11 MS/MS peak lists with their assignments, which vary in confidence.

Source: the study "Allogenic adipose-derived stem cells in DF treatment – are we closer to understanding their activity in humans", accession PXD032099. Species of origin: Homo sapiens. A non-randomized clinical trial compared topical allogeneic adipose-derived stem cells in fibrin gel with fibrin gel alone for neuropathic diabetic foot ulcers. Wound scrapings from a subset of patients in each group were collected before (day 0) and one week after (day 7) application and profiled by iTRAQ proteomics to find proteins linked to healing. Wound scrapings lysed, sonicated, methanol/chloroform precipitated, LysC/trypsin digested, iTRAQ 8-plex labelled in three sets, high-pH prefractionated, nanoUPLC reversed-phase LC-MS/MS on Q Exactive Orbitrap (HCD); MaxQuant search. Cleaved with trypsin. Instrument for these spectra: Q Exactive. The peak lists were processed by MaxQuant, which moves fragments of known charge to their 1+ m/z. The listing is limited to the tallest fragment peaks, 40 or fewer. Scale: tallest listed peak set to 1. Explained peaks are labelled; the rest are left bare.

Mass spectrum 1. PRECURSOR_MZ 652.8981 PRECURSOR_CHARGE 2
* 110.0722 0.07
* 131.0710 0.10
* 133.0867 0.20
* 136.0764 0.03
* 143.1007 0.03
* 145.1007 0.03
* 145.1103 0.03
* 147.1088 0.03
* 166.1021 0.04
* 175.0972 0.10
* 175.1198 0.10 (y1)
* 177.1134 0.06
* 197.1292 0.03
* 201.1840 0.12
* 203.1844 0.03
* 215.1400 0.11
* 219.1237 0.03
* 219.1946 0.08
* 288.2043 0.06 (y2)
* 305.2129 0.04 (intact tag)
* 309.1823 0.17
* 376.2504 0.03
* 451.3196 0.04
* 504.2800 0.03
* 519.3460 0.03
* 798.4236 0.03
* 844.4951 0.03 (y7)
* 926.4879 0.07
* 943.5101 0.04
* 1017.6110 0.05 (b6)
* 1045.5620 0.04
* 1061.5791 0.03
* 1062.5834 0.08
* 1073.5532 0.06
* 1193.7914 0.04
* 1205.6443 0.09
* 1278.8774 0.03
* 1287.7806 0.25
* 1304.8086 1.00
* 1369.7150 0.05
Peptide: (+304.21)-RSILENLR
Confidence: 45%

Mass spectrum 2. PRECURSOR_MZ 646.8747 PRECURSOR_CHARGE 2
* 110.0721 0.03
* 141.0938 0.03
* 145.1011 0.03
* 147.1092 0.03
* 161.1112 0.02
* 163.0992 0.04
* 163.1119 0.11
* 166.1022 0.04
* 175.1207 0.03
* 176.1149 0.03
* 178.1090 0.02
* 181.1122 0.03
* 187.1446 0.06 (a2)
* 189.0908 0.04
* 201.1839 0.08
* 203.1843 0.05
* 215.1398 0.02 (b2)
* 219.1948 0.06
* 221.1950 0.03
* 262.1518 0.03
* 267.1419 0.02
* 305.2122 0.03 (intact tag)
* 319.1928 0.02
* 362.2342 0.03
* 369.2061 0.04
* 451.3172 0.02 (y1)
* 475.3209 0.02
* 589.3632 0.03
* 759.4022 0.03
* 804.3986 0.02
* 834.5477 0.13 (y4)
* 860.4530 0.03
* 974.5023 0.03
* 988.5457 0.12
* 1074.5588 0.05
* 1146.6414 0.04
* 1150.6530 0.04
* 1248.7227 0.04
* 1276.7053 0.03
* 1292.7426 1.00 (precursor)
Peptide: TIEDLRNK(+304.21)
Confidence: 50%

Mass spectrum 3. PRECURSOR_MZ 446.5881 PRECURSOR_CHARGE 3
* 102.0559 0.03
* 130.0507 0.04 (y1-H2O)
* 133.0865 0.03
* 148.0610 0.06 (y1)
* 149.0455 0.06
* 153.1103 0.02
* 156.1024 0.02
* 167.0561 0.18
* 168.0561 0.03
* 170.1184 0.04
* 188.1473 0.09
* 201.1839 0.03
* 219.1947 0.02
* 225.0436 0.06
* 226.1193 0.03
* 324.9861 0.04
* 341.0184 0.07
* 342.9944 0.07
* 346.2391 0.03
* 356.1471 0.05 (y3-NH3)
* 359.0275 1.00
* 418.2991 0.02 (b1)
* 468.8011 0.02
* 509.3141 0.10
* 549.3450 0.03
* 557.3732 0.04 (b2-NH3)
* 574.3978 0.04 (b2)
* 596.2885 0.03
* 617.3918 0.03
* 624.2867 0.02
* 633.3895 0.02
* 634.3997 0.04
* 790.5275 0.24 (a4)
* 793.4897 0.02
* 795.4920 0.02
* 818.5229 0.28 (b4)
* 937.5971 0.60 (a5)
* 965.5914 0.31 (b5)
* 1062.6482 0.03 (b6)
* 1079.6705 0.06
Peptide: (+304.21)-IRPFFPQQ(+0.98)
Confidence: 90%

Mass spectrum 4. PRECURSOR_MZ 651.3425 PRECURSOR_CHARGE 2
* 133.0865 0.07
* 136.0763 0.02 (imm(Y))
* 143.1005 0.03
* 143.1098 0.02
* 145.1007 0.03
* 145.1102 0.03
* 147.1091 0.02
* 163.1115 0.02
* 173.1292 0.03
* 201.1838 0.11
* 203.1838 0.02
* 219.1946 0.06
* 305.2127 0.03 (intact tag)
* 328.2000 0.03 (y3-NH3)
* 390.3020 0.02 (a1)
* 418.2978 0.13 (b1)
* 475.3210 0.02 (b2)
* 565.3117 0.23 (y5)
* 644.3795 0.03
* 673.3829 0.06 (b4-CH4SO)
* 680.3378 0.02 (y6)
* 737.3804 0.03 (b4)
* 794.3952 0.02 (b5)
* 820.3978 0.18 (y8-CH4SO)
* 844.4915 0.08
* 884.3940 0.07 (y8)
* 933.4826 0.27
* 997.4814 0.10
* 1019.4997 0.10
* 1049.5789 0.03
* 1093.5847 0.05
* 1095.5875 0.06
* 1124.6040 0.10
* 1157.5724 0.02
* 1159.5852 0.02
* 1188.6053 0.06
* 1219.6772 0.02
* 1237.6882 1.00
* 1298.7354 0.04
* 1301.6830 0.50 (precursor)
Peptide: (+304.21)-LGM(+15.99)DGYRGI
Confidence: 99%

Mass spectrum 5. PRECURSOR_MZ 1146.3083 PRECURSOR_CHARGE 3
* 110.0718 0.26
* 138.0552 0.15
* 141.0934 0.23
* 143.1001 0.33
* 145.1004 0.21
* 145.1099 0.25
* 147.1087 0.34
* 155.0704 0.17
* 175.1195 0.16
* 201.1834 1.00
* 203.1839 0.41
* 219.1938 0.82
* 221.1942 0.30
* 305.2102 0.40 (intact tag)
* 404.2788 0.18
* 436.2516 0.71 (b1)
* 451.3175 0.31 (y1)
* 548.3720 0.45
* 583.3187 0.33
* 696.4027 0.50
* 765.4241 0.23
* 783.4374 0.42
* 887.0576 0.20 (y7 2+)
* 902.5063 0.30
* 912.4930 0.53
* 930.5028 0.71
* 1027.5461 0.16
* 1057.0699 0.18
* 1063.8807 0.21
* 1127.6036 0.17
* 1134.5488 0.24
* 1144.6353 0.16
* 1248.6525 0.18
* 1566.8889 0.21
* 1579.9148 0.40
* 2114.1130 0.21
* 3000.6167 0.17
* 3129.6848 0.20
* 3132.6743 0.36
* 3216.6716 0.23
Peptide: (+304.21)-MGPTELLIEMEDWK(+304.21)GDK(+304.21)VK(+304.21) at M+1
Confidence: 60%

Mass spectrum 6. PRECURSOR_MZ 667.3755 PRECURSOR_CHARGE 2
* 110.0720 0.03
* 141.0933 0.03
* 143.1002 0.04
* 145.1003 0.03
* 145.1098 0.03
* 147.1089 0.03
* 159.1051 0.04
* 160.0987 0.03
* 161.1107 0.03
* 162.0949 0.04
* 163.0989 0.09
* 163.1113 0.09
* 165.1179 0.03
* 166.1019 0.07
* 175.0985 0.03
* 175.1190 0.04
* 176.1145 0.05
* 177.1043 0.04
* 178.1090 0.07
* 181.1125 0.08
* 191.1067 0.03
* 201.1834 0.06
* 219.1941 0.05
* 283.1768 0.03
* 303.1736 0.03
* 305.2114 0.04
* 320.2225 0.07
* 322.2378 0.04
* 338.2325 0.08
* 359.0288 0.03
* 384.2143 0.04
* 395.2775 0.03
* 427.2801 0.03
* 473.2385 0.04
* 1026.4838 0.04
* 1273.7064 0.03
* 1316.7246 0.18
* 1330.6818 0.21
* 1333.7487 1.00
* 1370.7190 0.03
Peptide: no peptide assigned

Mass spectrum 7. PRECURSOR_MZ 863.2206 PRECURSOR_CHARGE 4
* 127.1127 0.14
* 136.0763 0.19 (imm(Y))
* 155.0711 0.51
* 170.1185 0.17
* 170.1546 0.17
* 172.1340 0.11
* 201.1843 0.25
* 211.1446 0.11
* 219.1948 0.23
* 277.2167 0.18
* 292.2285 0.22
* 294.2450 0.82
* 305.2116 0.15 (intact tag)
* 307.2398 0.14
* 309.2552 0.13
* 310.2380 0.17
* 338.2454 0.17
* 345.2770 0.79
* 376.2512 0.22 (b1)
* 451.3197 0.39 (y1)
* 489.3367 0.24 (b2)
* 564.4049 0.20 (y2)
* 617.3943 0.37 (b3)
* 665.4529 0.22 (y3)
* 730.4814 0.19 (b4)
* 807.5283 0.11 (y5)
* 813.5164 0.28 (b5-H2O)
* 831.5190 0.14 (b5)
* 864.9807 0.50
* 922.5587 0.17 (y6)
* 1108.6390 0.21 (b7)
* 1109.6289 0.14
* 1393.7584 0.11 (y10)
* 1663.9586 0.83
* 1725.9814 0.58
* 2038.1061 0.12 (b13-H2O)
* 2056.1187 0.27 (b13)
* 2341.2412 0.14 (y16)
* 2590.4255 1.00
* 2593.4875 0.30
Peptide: (+304.21)-AIQLTYNPDESSK(+304.21)PNM(+15.99)IDAATLK(+304.21) at M+1
Confidence: 95%

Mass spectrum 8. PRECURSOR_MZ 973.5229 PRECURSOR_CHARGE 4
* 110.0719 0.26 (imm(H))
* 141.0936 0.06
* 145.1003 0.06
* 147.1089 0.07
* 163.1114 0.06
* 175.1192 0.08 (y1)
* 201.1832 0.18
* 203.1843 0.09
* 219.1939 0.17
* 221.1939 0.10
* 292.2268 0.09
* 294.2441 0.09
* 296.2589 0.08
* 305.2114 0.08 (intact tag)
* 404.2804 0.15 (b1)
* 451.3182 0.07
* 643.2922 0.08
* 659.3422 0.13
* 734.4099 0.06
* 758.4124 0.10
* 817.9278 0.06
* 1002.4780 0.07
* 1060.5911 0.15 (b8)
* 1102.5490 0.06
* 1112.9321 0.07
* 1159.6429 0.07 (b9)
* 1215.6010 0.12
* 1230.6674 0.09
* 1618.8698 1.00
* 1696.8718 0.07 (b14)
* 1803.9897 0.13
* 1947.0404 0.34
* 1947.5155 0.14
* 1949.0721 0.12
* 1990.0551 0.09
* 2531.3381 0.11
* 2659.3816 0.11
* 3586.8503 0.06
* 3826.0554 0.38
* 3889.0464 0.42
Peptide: (+304.21)-VADALTNAVAHVDDM(+15.99)PNALSALSDLHAHK(+304.21)LR at M+1
Confidence: 45%

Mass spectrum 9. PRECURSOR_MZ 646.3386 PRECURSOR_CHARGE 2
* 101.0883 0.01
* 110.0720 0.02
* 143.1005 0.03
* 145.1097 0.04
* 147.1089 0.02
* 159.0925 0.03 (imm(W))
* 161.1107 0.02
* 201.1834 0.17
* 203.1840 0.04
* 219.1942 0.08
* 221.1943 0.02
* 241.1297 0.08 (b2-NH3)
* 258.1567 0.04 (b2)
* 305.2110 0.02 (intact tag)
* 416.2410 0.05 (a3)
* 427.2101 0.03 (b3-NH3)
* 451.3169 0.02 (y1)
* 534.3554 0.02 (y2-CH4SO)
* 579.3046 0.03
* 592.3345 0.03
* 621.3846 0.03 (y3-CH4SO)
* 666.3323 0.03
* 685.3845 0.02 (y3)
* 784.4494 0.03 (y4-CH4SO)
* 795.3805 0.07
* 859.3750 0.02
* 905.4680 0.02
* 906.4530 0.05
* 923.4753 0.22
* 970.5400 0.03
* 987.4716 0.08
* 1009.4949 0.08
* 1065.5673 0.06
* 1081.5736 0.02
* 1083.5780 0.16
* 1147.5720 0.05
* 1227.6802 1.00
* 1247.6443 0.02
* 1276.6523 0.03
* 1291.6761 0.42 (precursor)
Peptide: TRWYSM(+15.99)K(+304.21)
Confidence: 40%

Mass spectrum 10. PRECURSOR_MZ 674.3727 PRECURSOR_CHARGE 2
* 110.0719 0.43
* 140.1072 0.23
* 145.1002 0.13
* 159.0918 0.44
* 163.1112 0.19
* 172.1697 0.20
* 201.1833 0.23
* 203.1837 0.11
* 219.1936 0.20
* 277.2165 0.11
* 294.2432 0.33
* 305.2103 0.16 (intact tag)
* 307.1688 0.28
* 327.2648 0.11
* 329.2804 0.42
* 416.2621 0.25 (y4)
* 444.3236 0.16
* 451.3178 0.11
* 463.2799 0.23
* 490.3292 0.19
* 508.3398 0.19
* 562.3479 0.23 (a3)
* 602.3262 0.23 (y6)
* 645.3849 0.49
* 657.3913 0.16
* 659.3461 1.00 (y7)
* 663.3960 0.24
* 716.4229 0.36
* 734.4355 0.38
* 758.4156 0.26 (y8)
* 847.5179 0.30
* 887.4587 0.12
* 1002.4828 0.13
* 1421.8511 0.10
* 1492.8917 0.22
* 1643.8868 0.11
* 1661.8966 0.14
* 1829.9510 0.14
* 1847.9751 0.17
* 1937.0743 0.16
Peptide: (+304.21)-VDAVGGEALGR
Confidence: 50%

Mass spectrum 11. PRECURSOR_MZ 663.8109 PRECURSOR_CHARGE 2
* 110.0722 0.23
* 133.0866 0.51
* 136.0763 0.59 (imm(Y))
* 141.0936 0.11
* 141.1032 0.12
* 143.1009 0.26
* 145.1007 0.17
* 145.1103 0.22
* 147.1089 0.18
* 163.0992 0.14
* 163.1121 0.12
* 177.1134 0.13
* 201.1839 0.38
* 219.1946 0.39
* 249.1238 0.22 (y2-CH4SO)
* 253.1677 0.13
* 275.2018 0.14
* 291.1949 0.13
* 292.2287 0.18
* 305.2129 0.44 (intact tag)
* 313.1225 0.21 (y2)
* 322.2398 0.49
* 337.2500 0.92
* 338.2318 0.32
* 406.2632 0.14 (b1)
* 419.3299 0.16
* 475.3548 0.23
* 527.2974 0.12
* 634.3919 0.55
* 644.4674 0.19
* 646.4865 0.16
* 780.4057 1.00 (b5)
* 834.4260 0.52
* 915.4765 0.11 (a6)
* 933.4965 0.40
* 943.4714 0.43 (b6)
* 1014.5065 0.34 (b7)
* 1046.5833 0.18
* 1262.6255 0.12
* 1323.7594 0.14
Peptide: (+304.21)-TSTADYAM(+15.99)F
Confidence: 98%